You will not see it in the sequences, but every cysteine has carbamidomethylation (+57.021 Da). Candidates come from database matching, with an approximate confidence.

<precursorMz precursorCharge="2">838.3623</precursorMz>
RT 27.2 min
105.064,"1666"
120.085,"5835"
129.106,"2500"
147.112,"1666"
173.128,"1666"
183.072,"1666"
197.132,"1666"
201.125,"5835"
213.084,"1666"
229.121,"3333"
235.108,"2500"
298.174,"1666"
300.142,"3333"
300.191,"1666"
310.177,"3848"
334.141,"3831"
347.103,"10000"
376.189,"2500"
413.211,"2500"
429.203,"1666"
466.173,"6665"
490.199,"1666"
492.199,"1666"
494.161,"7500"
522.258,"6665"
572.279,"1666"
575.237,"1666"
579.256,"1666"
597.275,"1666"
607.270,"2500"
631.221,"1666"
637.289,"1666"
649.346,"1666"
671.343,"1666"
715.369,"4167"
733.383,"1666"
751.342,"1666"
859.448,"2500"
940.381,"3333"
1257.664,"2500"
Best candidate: EVFSCLDTSDPDYK
Probability: 99%
Modifications: only the fixed ones | Formula: C72H106N16O28S | Monoisotopic mass: 1674.7083 Da | Mass error: +1.0 ppm | Backbone bonds with an ion: 7 of 13 | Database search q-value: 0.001 | Precursor neutral mass: 1674.710 Da
Fragment annotation:
147.112	y1
310.177	y2
522.258	y4
637.289	y5
940.381	y8
229.121	b2
376.189	b3
201.125	a2
490.199	internal-CLDT

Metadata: The sample was obtained from Cicer arietinum. Proteolysis was carried out with trypsin. The mass spectrometer used for acquisition was TripleTOF 6600.